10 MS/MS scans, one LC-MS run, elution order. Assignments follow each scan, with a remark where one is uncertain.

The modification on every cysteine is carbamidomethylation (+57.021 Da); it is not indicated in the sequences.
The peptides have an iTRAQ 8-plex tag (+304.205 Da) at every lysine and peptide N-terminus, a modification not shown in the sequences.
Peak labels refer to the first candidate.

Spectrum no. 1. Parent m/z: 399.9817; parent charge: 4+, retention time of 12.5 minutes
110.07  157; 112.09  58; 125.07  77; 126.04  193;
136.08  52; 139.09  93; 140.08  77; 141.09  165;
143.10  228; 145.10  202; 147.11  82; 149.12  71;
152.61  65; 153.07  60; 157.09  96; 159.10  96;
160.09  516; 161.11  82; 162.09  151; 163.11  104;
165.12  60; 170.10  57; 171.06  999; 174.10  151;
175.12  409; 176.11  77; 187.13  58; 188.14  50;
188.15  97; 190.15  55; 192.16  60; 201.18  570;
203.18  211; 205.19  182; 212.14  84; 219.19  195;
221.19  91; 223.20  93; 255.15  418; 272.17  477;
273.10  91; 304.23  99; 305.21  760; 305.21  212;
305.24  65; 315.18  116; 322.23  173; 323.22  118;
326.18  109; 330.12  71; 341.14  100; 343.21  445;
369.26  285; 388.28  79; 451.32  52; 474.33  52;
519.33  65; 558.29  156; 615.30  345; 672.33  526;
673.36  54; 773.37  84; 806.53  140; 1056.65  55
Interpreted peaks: 175.12 = y1 | 272.17 = y2 | 369.26 = b1++ | 255.15 = y2-NH3 | 305.21 = intact tag
First choice: KMNTQNPR - 30%

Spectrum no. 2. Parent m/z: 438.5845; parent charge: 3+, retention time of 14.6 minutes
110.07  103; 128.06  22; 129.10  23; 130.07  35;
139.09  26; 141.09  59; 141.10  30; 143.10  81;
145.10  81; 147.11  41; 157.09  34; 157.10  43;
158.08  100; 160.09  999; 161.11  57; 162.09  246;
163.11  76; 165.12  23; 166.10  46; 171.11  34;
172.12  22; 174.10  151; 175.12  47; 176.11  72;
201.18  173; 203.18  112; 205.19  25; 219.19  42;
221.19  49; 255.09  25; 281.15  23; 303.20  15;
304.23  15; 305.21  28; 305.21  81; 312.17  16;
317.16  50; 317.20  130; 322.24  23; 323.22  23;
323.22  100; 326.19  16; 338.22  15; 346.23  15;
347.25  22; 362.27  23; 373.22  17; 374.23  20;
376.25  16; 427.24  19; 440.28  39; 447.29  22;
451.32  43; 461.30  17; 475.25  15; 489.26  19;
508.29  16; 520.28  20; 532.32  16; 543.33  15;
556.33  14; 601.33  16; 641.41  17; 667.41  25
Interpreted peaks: none
First choice: no reliable match

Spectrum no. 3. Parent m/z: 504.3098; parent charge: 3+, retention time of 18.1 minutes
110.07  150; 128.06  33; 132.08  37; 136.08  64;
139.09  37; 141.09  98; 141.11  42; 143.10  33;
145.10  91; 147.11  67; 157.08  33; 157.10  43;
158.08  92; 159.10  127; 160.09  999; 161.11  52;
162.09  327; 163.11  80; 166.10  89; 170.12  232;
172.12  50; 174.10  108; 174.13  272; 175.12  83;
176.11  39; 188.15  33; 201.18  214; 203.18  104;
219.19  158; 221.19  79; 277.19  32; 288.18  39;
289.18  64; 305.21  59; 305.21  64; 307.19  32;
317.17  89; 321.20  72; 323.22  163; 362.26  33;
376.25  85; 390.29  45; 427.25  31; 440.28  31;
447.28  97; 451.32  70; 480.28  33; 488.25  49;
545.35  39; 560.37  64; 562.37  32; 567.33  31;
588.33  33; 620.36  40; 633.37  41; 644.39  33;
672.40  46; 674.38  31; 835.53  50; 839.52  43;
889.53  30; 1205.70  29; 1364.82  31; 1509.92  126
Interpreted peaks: 451.32 = y1 | 376.25 = b1 | 447.28 = b2 | 560.37 = b3 | 480.28 = b6++ | 672.40 = y3-NH3 | 110.07 = immonium H | 136.08 = immonium Y | 305.21 = intact tag
First choice: AAIVYHTK - 55%

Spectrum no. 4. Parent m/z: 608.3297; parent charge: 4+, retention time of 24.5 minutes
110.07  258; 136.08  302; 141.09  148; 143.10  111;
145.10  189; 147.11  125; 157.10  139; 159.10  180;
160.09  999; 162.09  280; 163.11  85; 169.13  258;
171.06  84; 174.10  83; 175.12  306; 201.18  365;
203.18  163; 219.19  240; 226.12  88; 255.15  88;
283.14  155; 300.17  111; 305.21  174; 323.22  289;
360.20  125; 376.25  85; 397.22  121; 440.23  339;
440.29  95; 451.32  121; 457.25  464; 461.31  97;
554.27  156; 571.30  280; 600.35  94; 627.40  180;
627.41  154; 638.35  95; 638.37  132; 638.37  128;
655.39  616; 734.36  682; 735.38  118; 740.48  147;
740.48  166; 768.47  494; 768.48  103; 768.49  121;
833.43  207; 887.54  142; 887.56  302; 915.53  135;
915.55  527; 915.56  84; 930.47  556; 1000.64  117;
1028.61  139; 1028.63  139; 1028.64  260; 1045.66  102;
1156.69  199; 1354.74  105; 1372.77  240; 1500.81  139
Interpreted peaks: 175.12 = y1 | 360.20 = y3 | 457.25 = y4 | 571.30 = y5 | 734.36 = y6 | 461.31 = b1 | 655.39 = b3 | 768.48 = b4 | 915.55 = b5 | 440.23 = y4-NH3 | 554.27 = y5-NH3 | 638.37 = b3-NH3 | 627.40 = a3 | 740.48 = a4 | 283.14 = int PGQ | 110.07 = immonium H | 136.08 = immonium Y
First choice: RGHIFVQTDQPIYNPGQR - 95%
Calculated monoisotopic mass: 2429.2871 Da
Mass error: +1.1 ppm
Share of listed intensity explained: 36%

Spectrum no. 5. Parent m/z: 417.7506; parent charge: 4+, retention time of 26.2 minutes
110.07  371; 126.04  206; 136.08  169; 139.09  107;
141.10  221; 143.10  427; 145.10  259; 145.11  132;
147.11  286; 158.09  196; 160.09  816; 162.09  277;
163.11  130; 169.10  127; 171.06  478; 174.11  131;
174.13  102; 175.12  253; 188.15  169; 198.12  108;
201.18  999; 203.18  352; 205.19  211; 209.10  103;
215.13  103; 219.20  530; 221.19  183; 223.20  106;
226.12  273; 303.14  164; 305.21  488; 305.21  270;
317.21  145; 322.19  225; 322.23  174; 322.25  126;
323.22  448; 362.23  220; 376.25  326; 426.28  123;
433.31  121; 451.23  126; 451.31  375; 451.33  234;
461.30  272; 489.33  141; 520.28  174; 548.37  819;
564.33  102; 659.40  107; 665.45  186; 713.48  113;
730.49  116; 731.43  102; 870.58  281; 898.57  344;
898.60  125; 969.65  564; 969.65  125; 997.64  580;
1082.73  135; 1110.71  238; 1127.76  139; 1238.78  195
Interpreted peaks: none
First choice: no peptide assigned

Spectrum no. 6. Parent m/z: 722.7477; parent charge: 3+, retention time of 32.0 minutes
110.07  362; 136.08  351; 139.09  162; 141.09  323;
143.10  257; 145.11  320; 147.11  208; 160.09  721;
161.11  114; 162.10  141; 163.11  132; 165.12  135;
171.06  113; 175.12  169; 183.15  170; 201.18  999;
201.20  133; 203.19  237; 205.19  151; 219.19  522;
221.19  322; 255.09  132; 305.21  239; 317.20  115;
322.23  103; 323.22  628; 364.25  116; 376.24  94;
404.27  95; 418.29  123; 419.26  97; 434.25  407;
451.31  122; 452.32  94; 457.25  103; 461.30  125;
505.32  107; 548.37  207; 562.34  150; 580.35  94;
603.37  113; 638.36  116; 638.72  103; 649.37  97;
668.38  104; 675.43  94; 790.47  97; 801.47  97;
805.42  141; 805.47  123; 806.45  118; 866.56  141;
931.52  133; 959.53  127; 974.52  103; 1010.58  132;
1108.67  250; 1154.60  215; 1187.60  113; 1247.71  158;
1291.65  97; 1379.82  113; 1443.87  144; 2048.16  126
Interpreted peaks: none
First choice: no peptide assigned

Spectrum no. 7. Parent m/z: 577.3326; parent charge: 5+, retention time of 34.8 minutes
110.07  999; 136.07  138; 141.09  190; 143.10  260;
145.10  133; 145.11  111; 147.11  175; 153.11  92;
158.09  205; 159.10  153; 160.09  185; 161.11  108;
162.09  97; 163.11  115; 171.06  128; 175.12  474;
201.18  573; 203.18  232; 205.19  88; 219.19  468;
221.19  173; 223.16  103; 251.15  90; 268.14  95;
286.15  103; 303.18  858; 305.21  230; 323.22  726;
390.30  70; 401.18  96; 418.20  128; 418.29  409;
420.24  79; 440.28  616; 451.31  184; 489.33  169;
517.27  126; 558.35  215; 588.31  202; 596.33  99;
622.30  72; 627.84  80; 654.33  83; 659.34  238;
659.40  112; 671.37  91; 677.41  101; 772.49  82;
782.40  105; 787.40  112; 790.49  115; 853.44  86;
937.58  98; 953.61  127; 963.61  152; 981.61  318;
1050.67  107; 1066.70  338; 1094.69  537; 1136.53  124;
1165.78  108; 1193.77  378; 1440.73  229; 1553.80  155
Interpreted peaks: none
First choice: unassigned

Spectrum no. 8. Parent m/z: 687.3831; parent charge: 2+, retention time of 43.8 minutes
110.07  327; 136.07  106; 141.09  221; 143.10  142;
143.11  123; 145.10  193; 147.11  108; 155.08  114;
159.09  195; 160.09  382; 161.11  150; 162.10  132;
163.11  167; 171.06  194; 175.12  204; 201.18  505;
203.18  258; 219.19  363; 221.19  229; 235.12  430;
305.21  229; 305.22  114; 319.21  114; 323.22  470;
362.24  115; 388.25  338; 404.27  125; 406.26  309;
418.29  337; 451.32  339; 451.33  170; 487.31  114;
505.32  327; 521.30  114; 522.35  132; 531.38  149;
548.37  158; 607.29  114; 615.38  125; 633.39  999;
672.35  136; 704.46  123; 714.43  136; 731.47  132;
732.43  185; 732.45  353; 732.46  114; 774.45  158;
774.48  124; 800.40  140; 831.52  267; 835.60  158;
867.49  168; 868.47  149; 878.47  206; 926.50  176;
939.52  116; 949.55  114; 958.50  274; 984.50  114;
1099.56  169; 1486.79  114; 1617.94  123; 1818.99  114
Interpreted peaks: none
First choice: no confident match

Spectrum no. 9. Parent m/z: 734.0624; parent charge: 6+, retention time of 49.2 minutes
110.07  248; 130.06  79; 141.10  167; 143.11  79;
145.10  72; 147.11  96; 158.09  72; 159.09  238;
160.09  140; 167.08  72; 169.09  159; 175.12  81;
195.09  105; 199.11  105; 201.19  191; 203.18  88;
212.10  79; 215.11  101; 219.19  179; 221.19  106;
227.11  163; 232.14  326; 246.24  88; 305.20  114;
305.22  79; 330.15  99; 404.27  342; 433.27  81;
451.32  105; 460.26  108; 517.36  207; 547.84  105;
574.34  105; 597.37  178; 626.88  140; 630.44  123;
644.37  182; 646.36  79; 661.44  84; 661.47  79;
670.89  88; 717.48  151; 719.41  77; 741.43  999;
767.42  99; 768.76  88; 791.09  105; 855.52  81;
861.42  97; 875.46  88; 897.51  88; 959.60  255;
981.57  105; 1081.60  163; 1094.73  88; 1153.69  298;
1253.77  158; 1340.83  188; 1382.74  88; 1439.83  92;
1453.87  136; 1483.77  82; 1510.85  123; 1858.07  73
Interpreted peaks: none
First choice: unassigned

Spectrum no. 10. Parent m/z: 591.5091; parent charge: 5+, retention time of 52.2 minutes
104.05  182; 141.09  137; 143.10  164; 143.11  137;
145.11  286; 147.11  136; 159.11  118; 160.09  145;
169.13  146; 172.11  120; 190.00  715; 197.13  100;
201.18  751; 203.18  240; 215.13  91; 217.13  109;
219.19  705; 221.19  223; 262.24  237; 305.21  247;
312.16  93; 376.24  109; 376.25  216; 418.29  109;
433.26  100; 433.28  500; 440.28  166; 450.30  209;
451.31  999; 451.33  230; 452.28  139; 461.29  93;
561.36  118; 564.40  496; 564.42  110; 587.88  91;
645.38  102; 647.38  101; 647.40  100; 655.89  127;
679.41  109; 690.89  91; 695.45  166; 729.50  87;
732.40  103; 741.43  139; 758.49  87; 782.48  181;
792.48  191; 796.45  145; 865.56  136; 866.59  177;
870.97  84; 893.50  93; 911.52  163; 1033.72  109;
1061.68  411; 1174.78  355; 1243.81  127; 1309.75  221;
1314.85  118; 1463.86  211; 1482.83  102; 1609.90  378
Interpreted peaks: none
First choice: none found

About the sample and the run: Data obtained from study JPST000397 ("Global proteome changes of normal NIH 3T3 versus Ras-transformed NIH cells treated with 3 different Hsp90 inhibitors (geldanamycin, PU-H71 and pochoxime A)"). The sample is from Mus musculus. Conditions of this sample: material: cultured fibroblast cells; time: 24 h treatment; medium: DMEM with 10% fetal bovine serum; mixed in run: normal NIH-3T3 and Ras-transformed NIH-3T3 cells treated with vehicle (DMSO), geldanamycin, PU-H71 or pochoxime A. Digestion: trypsin. Mass spectrometer used: TripleTOF 5600.